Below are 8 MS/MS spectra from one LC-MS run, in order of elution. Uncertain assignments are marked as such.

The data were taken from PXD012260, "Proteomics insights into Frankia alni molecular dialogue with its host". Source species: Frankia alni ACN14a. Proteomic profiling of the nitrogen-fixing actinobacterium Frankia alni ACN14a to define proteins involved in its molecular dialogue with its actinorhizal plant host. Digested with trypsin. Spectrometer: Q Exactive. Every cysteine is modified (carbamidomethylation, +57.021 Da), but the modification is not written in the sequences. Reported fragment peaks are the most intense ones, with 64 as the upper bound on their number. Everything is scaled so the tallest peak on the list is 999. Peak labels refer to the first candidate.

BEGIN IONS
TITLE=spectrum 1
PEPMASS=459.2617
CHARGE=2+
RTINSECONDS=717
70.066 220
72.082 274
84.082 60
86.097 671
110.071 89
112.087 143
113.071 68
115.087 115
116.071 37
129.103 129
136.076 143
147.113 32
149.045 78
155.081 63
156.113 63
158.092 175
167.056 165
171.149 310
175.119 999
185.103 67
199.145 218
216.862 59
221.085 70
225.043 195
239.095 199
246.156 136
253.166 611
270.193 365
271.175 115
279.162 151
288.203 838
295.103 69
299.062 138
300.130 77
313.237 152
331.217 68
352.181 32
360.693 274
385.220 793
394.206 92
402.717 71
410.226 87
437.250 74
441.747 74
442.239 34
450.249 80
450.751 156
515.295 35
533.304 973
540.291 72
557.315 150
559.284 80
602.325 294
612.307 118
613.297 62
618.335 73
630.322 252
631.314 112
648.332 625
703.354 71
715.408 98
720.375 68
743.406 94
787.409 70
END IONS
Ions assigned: 86.097 [imm L/I]; 112.087 [imm R-NH3]; 158.092 [y1-NH3]; 175.119 [y1]; 270.193 [y2-H2O]; 271.175 [y2-NH3]; 288.203 [y2]; 385.220 [b3]; 450.751 [p-NH3++]; 515.295 [y5-H2O]; 533.304 [y5]; 602.325 [a6]; 612.307 [b6-H2O]; 613.297 [b6-NH3]; 630.322 [b6]; 715.408 [a7]; 743.406 [b7]
Suggested sequence: RDLASSLR, low or RLDASSLR, very low
These differ by one swap of neighbours.
Observed mass: 916.509 Da

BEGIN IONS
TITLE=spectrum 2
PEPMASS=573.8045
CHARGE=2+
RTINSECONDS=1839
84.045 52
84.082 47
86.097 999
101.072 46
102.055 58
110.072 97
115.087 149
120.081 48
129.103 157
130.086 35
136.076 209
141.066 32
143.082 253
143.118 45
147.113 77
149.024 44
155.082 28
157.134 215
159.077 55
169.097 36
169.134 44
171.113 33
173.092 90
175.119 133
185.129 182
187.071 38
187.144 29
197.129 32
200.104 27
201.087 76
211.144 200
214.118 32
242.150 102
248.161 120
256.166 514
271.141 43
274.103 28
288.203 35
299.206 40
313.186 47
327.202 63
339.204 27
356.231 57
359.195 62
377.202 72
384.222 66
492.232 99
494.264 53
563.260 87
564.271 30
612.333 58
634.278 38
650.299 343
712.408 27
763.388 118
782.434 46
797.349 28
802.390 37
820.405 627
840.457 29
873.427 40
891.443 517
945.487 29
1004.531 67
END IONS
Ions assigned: 84.045 [imm E-H2O]; 84.082 [imm K-NH3]; 86.097 [imm L/I]; 102.055 [imm E]; 115.087 [a2]; 129.103 [y1-H2O]; 130.086 [y1-NH3]; 141.066 [int SA-H2O]; 143.082 [b2]; 143.118 [int GL-CO]; 147.113 [y1]; 157.134 [int AL-CO]; 159.077 [int SA]; 171.113 [int GL]; 185.129 [int AL]; 187.071 [int AD]; 242.150 [int LAG]; 248.161 [y2]; 256.166 [b3]; 274.103 [int SAD]; 299.206 [a4]; 313.186 [int ALAG]; 327.202 [b4]; 356.231 [a5]; 359.195 [y3-H2O]; 377.202 [y3]; 384.222 [b5]; 492.232 [y4]; 650.299 [y6]; 763.388 [y7]; 802.390 [y8-H2O]; 820.405 [y8]; 873.427 [y9-H2O]; 891.443 [y9]; 1004.531 [y10]
Suggested sequence: AALAGLSADETK, very high
Intensity explained: 76% | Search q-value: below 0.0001 | Taxon: Frankia alni | Observed mass: 1145.594 Da

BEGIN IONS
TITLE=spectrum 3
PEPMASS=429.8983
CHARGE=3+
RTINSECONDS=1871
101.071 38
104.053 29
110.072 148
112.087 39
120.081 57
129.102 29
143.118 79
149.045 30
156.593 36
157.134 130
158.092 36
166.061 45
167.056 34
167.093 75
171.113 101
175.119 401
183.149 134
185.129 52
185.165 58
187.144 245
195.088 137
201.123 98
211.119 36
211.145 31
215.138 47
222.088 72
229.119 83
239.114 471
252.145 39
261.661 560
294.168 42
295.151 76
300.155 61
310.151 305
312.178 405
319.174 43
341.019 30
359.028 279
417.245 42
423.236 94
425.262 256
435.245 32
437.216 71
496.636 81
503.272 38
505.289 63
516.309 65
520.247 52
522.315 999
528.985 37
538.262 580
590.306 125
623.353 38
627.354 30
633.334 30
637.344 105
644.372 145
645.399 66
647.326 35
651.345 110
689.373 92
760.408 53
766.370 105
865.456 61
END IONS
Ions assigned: 110.072 [imm H]; 112.087 [imm R-NH3]; 156.593 [y2++]; 157.134 [int AL-CO]; 158.092 [y1-NH3]; 175.119 [y1]; 183.149 [int PL-CO]; 185.129 [int AL]; 201.123 [int LD-CO]; 211.119 [a2]; 211.145 [int PL]; 229.119 [int LD]; 239.114 [b2]; 261.661 [y4++]; 294.168 [y2-H2O]; 295.151 [y2-NH3]; 300.155 [int ALD]; 310.151 [b3]; 312.178 [y2]; 319.174 [y5++]; 423.236 [b4]; 425.262 [y3]; 437.216 [int HALD]; 505.289 [y4-NH3]; 520.247 [b5-H2O]; 522.315 [y4]; 538.262 [b5]; 623.353 [a6]; 633.334 [b6-H2O]; 637.344 [y5]; 651.345 [b6]; 766.370 [b7]; 865.456 [y7]
Suggested sequence: THALDIDPLHR, very high
Intensity explained: 72% | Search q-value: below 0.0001 | Taxon: Frankia alni | Observed mass: 1286.673 Da

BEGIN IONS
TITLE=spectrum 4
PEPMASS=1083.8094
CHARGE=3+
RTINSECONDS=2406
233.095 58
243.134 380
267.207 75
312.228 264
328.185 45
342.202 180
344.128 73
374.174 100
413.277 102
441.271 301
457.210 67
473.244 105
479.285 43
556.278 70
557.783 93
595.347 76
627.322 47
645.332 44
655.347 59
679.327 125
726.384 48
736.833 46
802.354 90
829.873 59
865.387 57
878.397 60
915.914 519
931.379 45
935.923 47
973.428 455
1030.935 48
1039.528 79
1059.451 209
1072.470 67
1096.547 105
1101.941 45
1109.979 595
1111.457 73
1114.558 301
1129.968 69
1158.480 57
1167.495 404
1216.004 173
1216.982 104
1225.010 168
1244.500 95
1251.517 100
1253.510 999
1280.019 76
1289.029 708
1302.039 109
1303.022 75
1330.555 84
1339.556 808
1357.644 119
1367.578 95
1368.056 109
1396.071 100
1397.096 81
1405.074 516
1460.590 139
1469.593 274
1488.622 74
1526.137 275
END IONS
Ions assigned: 233.095 [int MT]; 243.134 [int LE]; 312.228 [b3]; 342.202 [int VLE]; 374.174 [int LEM]; 413.277 [a4]; 441.271 [b4]; 473.244 [int VLEM]; 557.783 [y11++]; 655.347 [b6-H2O]; 679.327 [y13++]; 726.384 [b7-H2O]; 736.833 [y14++]; 802.354 [y9]; 829.873 [y16++]; 865.387 [y17++]; 915.914 [y18++]; 973.428 [y19++]; 1030.935 [y20++]; 1059.451 [y21++]; 1096.547 [y11-H2O]; 1109.979 [y22++]; 1114.558 [y11]; 1158.480 [y23-H2O++]; 1167.495 [y23++]; 1225.010 [y24++]; 1244.500 [y25-H2O++]; 1253.510 [y25++]; 1280.019 [y26-H2O++]; 1289.029 [y26++]; 1330.555 [y27-H2O++]; 1339.556 [y27++]; 1357.644 [y13]; 1396.071 [y28-H2O++]; 1405.074 [y28++]; 1460.590 [y29-H2O++]; 1469.593 [y29++]; 1526.137 [y30++]
Suggested sequence: VVLEMTAGDDTGDDTAGEDQDRRPGSAGEIDG, very high
Intensity explained: 82% | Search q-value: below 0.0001 | Taxon: Frankia alni | Observed mass: 3248.406 Da

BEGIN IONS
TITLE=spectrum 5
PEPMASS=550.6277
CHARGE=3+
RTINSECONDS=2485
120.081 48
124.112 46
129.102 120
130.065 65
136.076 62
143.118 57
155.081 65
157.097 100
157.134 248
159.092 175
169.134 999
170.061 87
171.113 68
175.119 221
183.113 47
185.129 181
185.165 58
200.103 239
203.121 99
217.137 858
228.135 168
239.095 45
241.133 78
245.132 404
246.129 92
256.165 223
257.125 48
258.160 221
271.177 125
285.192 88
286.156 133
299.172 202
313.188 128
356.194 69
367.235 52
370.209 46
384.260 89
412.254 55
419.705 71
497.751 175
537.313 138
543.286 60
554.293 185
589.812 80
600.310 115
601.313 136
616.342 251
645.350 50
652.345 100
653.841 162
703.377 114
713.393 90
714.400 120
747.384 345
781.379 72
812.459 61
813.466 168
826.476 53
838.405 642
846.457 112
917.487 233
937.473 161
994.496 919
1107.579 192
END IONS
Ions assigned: 129.102 [int VG-CO]; 136.076 [imm Y]; 143.118 [int IG-CO]; 157.097 [int VG]; 157.134 [int AI-CO]; 171.113 [int IG]; 175.119 [y1]; 185.129 [int AI]; 200.103 [int GAA]; 217.137 [a2]; 228.135 [int VGA]; 245.132 [b2]; 256.165 [int AAI]; 299.172 [int VGAA]; 313.188 [int GAAI]; 419.705 [y7++]; 497.751 [y9++]; 537.313 [y4]; 554.293 [y10++]; 589.812 [y11++]; 652.345 [y5]; 653.841 [y13++]; 703.377 [y14++]; 781.379 [y6]; 838.405 [y7]; 937.473 [y8]; 994.496 [y9]; 1107.579 [y10]
Suggested sequence: LMVGAAIGVGEDAYKR, very high
Intensity explained: 58% | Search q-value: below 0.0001 | Taxon: Frankia alni | Observed mass: 1648.861 Da
Probably co-isolated: WVVLGPNGAGK/2 at m/z 549.31, with 286.156 [b2]; 543.286 [y6]; 600.310 [y7]; 713.393 [y8]; 812.459 [y9]

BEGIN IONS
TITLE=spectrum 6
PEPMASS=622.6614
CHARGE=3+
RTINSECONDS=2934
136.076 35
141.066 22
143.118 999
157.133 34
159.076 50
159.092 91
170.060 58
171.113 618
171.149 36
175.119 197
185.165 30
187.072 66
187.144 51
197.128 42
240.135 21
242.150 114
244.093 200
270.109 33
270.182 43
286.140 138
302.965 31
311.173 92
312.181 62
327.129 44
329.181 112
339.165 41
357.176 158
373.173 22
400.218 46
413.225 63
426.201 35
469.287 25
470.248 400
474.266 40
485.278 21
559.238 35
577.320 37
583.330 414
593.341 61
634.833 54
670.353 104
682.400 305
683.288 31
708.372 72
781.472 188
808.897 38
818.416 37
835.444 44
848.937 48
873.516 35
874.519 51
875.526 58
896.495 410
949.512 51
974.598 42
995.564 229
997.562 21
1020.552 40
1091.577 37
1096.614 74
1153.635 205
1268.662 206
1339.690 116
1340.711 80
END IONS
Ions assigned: 141.066 [int GT-H2O]; 143.118 [a2]; 159.076 [int GT]; 171.113 [b2]; 175.119 [y1]; 187.072 [int AD]; 242.150 [b3]; 244.093 [int ADG]; 270.182 [int VIG]; 286.140 [int VAD]; 312.181 [y2]; 329.181 [a4]; 339.165 [b4-H2O]; 357.176 [b4]; 373.173 [int DGTV]; 413.225 [y3]; 470.248 [y4]; 577.320 [y11++]; 583.330 [y5]; 634.833 [y12++]; 670.353 [y13++]; 682.400 [y6]; 781.472 [y7]; 896.495 [y8]; 995.564 [y9]; 1096.614 [y10]; 1153.635 [y11]; 1268.662 [y12]; 1339.690 [y13]
Suggested sequence: AVADGLADGTVDVVIGTHR, very high
Intensity explained: 78% | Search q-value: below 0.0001 | Taxon: Frankia alni | Observed mass: 1864.962 Da

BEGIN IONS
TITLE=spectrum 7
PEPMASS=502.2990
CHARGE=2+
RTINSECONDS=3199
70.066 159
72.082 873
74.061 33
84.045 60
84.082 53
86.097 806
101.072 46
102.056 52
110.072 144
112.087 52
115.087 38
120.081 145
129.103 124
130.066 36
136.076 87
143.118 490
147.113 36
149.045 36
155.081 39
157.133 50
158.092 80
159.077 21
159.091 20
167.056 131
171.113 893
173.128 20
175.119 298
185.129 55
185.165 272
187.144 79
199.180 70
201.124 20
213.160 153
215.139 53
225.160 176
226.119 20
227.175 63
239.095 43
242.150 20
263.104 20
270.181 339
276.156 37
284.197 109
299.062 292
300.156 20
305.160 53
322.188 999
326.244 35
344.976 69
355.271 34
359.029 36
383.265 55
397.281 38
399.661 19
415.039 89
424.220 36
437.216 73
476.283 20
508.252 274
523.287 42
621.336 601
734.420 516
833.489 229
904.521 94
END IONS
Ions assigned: 72.082 [imm V]; 86.097 [imm L/I]; 112.087 [imm R-NH3]; 120.081 [imm F]; 143.118 [a2]; 157.133 [int LA-CO]; 158.092 [y1-NH3]; 171.113 [b2]; 175.119 [y1]; 185.129 [int LA]; 185.165 [int VL-CO]; 199.180 [int LL-CO]; 213.160 [int VL]; 227.175 [int LL]; 263.104 [int DF]; 270.181 [b3]; 284.197 [int AVL]; 300.156 [int LAD]; 305.160 [y2-NH3]; 322.188 [y2]; 326.244 [int VLL]; 355.271 [a4]; 383.265 [b4]; 397.281 [int AVLL]; 437.216 [y3]; 508.252 [y4]; 621.336 [y5]; 734.420 [y6]; 833.489 [y7]; 904.521 [y8]
Suggested sequence: VAVLLADFR, very high
Intensity explained: 78% | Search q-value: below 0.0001 | Taxon: Frankia alni | Observed mass: 1002.583 Da

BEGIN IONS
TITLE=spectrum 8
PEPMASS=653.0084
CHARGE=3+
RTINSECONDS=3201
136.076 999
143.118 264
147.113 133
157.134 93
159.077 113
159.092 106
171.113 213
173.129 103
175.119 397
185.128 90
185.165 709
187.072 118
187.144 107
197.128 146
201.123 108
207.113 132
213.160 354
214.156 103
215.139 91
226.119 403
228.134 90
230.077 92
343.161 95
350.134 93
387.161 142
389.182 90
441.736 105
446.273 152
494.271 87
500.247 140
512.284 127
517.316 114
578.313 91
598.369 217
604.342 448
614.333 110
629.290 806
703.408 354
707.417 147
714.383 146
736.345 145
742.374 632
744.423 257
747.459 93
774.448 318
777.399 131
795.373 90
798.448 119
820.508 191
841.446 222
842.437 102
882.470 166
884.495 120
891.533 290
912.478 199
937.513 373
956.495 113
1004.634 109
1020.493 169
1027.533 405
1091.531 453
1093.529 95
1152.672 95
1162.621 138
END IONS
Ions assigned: 136.076 [imm Y]; 175.119 [y1]; 214.156 [a2]; 389.182 [int YPQ]; 446.273 [y4]; 604.342 [y6]; 614.333 [b6-H2O]; 703.408 [y7]; 774.448 [y8]; 777.399 [b7-H2O]; 937.513 [y9]; 1162.621 [y11]
Suggested sequence: QIATFAYPQYAVSAGTLR, high
Intensity explained: 27% | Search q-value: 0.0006 | Taxon: Frankia alni | Observed mass: 1956.003 Da